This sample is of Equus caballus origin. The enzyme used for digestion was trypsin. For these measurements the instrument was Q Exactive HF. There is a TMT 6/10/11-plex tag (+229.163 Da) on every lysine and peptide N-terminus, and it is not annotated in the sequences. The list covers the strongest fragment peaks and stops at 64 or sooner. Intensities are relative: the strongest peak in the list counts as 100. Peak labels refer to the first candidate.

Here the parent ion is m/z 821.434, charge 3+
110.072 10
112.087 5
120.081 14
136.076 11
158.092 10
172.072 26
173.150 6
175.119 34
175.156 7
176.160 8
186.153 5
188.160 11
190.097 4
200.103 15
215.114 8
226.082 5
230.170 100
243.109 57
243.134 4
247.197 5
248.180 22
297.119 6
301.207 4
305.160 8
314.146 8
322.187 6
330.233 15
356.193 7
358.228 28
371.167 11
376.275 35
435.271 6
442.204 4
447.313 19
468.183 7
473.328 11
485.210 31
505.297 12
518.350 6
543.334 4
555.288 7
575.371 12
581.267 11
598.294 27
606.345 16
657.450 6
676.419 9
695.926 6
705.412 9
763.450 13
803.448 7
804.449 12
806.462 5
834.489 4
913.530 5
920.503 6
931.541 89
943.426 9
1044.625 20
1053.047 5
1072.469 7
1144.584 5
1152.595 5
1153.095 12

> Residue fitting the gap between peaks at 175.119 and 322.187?
That is a gap of 147.068, so it matches phenylalanine (F) (residue mass 147.068).

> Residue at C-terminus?
R, arginine.

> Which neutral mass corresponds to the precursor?
Mass (neutral) 2461.280 Da, computed as (m/z − 1.00728) × 3.

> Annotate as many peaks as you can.
  175.119 y1 +R
  322.187 y2 +F
  943.426 y7
  1072.469 y8 +E
  1053.047 y15++
  358.228 b1 +Q
  505.297 b2 +F
  606.345 b3 +T
  705.412 b4 +V
  806.462 b5 +T
  920.503 b6 +N
  695.926 b8++ +LK
  158.092 y1-NH3
  305.160 y2-NH3
  330.233 a1
  112.087 imm(R-NH3)
  120.081 imm(F)
  136.076 imm(Y)
  230.170 cleaved tag

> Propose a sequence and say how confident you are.
QFTVTNLKENTEYNFR, 99%

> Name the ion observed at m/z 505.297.
m/z 505.297, ion b2, the first 2 residues (QF), charge 1+.

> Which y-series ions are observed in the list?
y1, y2, y7, y8 and y15.

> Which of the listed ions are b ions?
b1, b2, b3, b4, b5, b6 and b8.

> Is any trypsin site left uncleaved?
1, located after K8.